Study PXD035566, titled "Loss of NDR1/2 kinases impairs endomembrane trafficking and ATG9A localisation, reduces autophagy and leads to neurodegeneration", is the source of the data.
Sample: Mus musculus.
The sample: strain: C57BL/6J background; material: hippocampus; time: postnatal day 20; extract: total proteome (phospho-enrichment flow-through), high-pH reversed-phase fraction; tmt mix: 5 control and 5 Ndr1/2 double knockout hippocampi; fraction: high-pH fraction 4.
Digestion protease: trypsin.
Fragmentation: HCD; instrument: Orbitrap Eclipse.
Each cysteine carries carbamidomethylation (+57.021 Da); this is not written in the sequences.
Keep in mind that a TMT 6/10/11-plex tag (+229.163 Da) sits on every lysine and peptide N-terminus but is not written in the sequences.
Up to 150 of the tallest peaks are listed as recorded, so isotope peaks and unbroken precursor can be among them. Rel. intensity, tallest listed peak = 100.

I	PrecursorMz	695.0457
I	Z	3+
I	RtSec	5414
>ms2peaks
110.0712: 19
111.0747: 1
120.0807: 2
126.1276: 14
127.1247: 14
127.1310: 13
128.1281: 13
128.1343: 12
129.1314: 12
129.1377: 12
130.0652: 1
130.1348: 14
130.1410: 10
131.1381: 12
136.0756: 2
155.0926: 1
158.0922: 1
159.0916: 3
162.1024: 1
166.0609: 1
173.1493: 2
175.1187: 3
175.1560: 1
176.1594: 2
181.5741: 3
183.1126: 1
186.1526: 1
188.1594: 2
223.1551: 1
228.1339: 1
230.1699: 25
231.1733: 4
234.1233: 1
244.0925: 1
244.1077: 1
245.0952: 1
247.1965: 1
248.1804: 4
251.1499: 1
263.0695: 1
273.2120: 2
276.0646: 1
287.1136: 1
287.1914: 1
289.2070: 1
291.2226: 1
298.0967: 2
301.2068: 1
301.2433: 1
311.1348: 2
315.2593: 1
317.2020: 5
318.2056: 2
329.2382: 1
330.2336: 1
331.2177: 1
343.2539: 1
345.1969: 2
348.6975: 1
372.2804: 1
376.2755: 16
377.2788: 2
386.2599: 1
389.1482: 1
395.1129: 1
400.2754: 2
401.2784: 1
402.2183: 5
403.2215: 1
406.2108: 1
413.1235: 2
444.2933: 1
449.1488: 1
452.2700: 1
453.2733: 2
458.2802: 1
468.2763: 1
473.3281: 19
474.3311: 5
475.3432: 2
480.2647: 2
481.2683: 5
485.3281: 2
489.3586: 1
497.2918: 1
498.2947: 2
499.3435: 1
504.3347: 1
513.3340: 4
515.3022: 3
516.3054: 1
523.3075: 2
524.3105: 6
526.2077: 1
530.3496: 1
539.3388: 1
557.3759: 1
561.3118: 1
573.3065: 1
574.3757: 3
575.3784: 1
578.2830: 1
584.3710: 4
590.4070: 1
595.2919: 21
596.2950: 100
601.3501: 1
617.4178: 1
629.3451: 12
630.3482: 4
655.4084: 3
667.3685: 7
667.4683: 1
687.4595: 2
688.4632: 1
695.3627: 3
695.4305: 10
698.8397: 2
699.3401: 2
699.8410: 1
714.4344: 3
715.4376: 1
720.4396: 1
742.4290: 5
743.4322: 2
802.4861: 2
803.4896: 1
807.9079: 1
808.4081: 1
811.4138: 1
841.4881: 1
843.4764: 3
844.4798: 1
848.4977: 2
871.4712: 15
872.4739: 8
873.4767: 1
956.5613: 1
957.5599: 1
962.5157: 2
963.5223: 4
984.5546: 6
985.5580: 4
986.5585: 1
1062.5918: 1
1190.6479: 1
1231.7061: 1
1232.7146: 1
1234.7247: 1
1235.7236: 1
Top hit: GDLNLELHCDLTPK [secure]
Mods: only the fixed ones; Formula: C85[13C]8H153N21[15N]2O28S; Error: -1.6 ppm; Intensity explained: 54%; Bonds covered: 13 of 13; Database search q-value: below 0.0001; Observed mass: 2082.115 Da; Residues the ladder does not order: none
Fragment matches:
* 376.28 = y1
* 473.33 = y2
* 574.38 = y3
* 687.46 = y4
* 802.49 = y5
* 962.52 = y6
* 287.19 = b1
* 402.22 = b2
* 515.30 = b3
* 629.35 = b4
* 742.43 = b5
* 871.47 = b6
* 984.55 = b7
* 561.31 = b8++
* 698.84 = b10++
* 497.29 = b3-H2O
* 601.35 = a4
* 714.43 = a5
* 843.48 = a6
* 956.56 = a7
* 389.15 = internal CDL
* 413.12 = internal HCD
* 526.21 = internal LHCD
* 110.07 = H immonium
* 230.17 = whole tag
* 126.13 = reporter
* 127.12 = reporter
* 127.13 = reporter
* 128.13 = reporter
* 128.13 = reporter
* 129.13 = reporter
* 129.14 = reporter
* 130.13 = reporter
* 130.14 = reporter
* 131.14 = reporter
* 111.07 = H immonium M+1
* 231.17 = whole tag M+1
* 377.28 = y1 M+1
* 403.22 = b2 M+1
* 474.33 = y2 M+1
* 516.31 = b3 M+1
* 575.38 = y3 M+1
* 630.35 = b4 M+1
* 688.46 = y4 M+1
* 699.34 = b10++ M+1
* 699.84 = b10++ M+2
* 715.44 = a5 M+1
* 743.43 = b5 M+1
* 803.49 = y5 M+1
* 844.48 = a6 M+1
* 872.47 = b6 M+1
* 873.48 = b6 M+2
* 957.56 = a7 M+1
* 985.56 = b7 M+1
* 986.56 = b7 M+2